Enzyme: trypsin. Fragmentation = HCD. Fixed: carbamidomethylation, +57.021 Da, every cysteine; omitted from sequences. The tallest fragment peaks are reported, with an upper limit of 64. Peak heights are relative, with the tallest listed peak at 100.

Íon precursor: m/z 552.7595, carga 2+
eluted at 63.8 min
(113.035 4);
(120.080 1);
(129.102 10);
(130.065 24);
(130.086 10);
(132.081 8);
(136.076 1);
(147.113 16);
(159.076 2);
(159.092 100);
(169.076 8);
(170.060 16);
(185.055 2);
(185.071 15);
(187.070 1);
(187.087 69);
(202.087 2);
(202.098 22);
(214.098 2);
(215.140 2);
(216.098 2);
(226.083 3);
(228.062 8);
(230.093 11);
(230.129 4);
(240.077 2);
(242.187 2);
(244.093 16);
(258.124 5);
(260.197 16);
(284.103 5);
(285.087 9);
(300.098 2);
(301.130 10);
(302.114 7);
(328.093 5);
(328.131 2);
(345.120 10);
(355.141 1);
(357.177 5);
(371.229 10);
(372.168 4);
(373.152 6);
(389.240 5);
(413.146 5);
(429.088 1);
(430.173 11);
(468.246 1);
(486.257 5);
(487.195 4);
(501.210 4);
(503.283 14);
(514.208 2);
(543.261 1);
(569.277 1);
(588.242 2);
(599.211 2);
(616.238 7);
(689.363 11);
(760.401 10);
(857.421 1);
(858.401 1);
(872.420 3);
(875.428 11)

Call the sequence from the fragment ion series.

With a charge of 2+, the precursor at m/z 552.7595 amounts to 1103.504 Da as a neutral molecule.

y series, C-terminal end first, starting from the mass of water plus a proton (19.018):
y1 147.113: +128.095 = K
y2 260.197: +113.084 = L/I
y3 389.240: +129.043 = E
y4 503.283: +114.043 = N
y5 689.363: +186.080 = W
y6 760.401: +71.038 = A
y7 875.428: +115.027 = D
Beyond the last y ion, up to the whole peptide (MH+): 229.08 = perhaps D + N (order unknown)

b series read N-terminus first; origin at a proton (1.007):
b(n) 230.093: +229.086 = perhaps D + N (order unknown)
b(n) 345.120: +115.027 = D

Combined: {229.086}DAWNELK. These steps give only the mass of each gap. Read L as L or I.

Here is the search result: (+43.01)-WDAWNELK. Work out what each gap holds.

(+43.01)-W weighs 229.085, for the gap of 229.086.
Peptide mass: 1103.504 Da (calculated).

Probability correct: 99%
Interpreted peaks: y1-H2O = 129.102, y1-NH3 = 130.086, y1 = 147.113, internal DA-CO = 159.076, imm W = 159.092, internal DA = 187.070, a1 = 202.098, internal NE-CO = 216.098, internal NE-H2O = 226.083, b1 = 230.093, internal AW-CO = 230.129, y2-H2O = 242.187, internal NE = 244.093, internal AW = 258.124, y2 = 260.197, internal WN = 301.130, b2 = 345.120, internal NEL = 357.177, y3-H2O = 371.229, internal AWN = 372.168, internal DAW = 373.152, y3 = 389.240, internal WNE = 430.173, y4-NH3 = 486.257, internal DAWN = 487.195, internal AWNE = 501.210, y4 = 503.283, y5 = 689.363, y6 = 760.401, y7-H2O = 857.421, y7-NH3 = 858.401, y7 = 875.428